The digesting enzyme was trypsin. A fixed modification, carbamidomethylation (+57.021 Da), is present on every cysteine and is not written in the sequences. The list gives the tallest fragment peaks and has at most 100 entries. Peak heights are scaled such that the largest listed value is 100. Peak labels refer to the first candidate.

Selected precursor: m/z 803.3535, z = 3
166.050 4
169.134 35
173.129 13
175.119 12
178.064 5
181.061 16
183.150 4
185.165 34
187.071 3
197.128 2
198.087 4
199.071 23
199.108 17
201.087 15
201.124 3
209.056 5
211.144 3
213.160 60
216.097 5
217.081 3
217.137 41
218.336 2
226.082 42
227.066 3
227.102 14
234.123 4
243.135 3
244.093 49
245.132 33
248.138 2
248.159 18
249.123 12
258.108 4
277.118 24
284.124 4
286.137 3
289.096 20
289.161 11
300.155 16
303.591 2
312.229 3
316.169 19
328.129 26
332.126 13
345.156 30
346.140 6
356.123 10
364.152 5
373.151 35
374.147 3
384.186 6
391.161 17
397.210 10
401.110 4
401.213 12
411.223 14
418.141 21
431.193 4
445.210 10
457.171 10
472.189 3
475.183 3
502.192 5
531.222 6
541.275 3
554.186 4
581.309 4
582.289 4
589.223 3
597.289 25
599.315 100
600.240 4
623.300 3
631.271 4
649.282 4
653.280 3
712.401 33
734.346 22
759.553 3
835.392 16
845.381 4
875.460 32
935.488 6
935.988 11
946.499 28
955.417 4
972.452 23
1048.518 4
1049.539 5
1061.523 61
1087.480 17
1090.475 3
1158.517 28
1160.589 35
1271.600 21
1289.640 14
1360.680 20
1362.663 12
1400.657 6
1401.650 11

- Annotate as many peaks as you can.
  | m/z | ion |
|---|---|
| 248.159 | y2 +TK |
| 411.223 | y3 +Y |
| 597.289 | y5 +GE |
| 734.346 | y6 +H |
| 835.392 | y7 +T |
| 972.452 | y8 +H |
| 1087.480 | y9 +D |
| 1158.517 | y10 +A |
| 1271.600 | y11 +I |
| 244.093 | b2 +EN |
| 391.161 | b3 +F |
| 955.417 | y8-NH3 |
| 226.082 | b2-H2O |
| 227.066 | b2-NH3 |
| 373.151 | b3-H2O |
| 502.192 | b4-H2O |
| 589.223 | b5-H2O |
| 216.097 | a2 |
| 300.155 | int IAD |
| 346.140 | int FES-H2O |
| 364.152 | int FES |
| 418.141 | int CQE |
| 531.222 | int LCQE |

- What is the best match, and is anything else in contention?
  {"ENFESLCQEIADHTHGEYTK": "99%"}

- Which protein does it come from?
  Tellurite resistance TerB family protein (AA973_02150, A0A1A9HA90, Helicobacter pylori), residues 113 to 132; it is shared, with other genes numbering 27.

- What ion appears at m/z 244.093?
  The peak at m/z 244.093 is assigned to b2, which represents the first 2 residues (EN), charge 1+.

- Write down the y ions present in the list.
  y2, y3, y5, y6, y7, y8, y9, y10 and y11.

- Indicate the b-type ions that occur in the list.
  b2 and b3.